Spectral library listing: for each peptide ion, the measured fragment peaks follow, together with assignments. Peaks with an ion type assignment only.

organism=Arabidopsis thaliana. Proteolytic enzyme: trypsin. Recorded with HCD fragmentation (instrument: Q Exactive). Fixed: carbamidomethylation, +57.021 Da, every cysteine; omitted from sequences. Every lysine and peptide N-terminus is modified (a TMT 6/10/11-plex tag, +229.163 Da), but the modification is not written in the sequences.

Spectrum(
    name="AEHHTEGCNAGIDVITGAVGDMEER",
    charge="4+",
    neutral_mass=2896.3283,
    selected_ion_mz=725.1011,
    peaks=[(110.073,18,"imm. H"),(143.120,8,"int(GI-CO)"),(158.096,6,"y1-NH3"),(159.080,12,"int(TG)"),(171.116,5,"int(GI)"),(175.122,28,"y1"),(197.133,6,"int(IT-H2O)"),(215.144,7,"int(IT)"),(230.120,8,"int(TGA)"),(230.174,23,"tag ion"),(286.148,5,"int(GID)"),(304.167,14,"y2"),(403.219,5,"b5^2"),(430.259,10,"b2"),(564.257,28,"y4"),(567.322,16,"b3"),(576.267,11,"b8^2"),(576.773,12,"b8^2 iso1"),(624.288,6,"b9-H2O^2"),(624.791,7,"b9-NH3^2"),(633.293,31,"b9^2"),(633.790,38,"b9^2 iso1"),(659.806,5,"b10-H2O^2"),(668.812,25,"b10^2"),(669.309,29,"b10^2 iso1"),(679.285,6,"y5"),(688.311,7,"b11-H2O^2"),(688.810,15,"b11-NH3^2"),(697.322,48,"b11^2"),(697.823,61,"b11^2 iso1"),(704.389,11,"b4"),(736.304,45,"y6"),(740.369,6,"b20^3"),(753.867,7,"b12^2"),(754.368,9,"b12^2 iso1"),(802.374,6,"b13-H2O^2"),(802.866,15,"b13-NH3^2"),(803.377,19,"b13-NH3^2 iso1"),(805.422,6,"b5"),(811.377,57,"b13^2"),(811.880,100,"b13^2 iso1"),(835.373,20,"y7"),(906.421,11,"y8"),(934.467,6,"b6"),(963.440,21,"y9"),(964.442,23,"y9 iso1"),(1064.484,20,"y10"),(1065.488,24,"y10 iso1"),(1177.565,5,"y11")]
)
ID confidence: 99%

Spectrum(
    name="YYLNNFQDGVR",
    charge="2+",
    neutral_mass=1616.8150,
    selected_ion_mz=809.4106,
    peaks=[(120.081,18,"imm. F"),(136.075,12,"imm. Y"),(158.092,15,"y1-NH3"),(175.118,49,"y1"),(230.169,100,"tag ion"),(331.208,76,"y3"),(365.238,15,"a1"),(393.233,27,"b1"),(528.294,8,"a2"),(556.298,22,"b2"),(669.379,12,"b3"),(783.414,18,"b4"),(800.900,8,"p-NH3^2"),(897.453,16,"b5"),(949.462,9,"y8"),(1062.527,12,"y9"),(1225.597,18,"y10"),(1287.623,11,"b8"),(1344.662,6,"b9"),(1443.675,10,"b10")]
)
ID confidence: 99%

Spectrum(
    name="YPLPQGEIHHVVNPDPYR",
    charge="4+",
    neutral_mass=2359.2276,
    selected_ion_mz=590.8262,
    peaks=[(110.073,48,"imm. H"),(175.122,19,"y1"),(185.096,3,"int(PD-CO)"),(198.128,4,"int(PQ-CO)"),(209.143,6,"int(HV-CO)"),(213.091,4,"int(PD)"),(226.122,11,"int(PQ)"),(230.174,14,"tag ion"),(233.132,4,"int(PY-CO)"),(237.139,5,"int(HV)"),(247.134,3,"int(HH-CO)"),(261.128,3,"int(PY)"),(275.131,6,"int(HH)"),(321.162,3,"y2-NH3"),(365.245,9,"a1"),(393.240,100,"b1"),(412.189,6,"int(PQGE)"),(417.232,3,"y3-H2O"),(418.215,10,"y3-NH3"),(435.243,94,"y3"),(490.296,16,"b2"),(575.385,17,"a3"),(603.382,63,"b3"),(617.325,3,"y10^2"),(632.860,6,"b9^2"),(647.326,12,"y5"),(662.339,9,"int(PQGEIH)"),(701.394,7,"b10^2"),(744.350,4,"y6-NH3"),(761.366,11,"y6"),(766.900,4,"y13^2"),(822.423,3,"y14-NH3^2"),(860.440,13,"y7"),(959.509,12,"y8"),(997.529,3,"b7-NH3"),(1014.563,4,"b7"),(1096.572,13,"y9"),(1127.655,4,"b8"),(1233.645,5,"y10")]
)
ID confidence: 99%